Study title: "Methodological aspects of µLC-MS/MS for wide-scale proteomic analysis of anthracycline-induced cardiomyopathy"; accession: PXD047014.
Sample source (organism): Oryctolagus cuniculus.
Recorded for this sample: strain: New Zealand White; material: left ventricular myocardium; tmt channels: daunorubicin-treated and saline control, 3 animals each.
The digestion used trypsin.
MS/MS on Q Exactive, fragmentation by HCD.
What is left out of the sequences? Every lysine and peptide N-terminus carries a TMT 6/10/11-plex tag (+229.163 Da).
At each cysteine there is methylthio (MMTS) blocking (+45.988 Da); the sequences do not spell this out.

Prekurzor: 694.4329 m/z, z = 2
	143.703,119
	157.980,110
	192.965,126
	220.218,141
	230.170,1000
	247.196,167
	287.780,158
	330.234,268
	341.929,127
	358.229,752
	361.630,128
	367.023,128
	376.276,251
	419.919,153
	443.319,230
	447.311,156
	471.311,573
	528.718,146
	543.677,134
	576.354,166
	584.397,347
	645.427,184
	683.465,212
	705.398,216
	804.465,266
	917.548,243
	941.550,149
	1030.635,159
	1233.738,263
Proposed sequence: QIIVEEAK
Estimated probability: 99%
Also possible: -
Theoretical neutral mass: 1386.8488 Da
Mass error: +1.8 ppm
Explained intensity: 71%
Bonds covered: 7 of 7
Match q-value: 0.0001
Observed mass: 1386.851 Da
Peak identities: [(230.170, "intact tag"), (358.229, "b1+"), (471.311, "b2+"), (584.397, "b3+"), (330.234, "a1+"), (804.465, "y5+"), (376.276, "y1+"), (917.548, "y6+"), (443.319, "a2+"), (705.398, "y4+"), (683.465, "b4+"), (576.354, "y3+"), (1030.635, "y7+"), (447.311, "y2+"), (941.550, "b6+")]